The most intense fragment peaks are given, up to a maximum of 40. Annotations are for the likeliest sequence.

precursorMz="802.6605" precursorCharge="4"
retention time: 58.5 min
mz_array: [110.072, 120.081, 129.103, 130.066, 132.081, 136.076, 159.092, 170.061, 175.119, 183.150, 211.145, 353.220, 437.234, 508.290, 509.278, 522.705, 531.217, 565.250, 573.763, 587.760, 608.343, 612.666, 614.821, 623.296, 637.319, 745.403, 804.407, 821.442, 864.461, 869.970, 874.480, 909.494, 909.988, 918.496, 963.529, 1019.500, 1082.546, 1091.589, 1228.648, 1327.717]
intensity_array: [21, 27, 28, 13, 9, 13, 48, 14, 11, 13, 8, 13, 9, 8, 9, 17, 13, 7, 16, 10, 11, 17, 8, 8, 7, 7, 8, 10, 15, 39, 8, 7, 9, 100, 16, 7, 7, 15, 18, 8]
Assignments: imm. H 110.072, imm. F 120.081, imm. Y 136.076, imm. W 159.092, y1 175.119, y4 508.290, b9-NH3^2 522.705, b9^2 531.217, b10^2 587.760, y17^3 612.666, y15^2 821.442, y7 864.461, y16^2 869.970, y17-H2O^2 909.494, y17-NH3^2 909.988, y17^2 918.496, y8 963.529, y9 1091.589, y10 1228.648, y11 1327.717
Match: WGSNAFHNM[+15.9949]LVVPPGSGIVHQVNLEYLGR (90%)
Elemental formula: C145H219N41O40S; Theoretical neutral mass: 3206.6084 Da; Mass error: +1.4 ppm; Backbone bonds with an ion: 12 of 28; Residues whose order the peaks leave open: W1-M9, G15-I18, N23-E25, Y26-G28

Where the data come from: Proteolytic enzyme: trypsin. The experiment used HCD for fragmentation.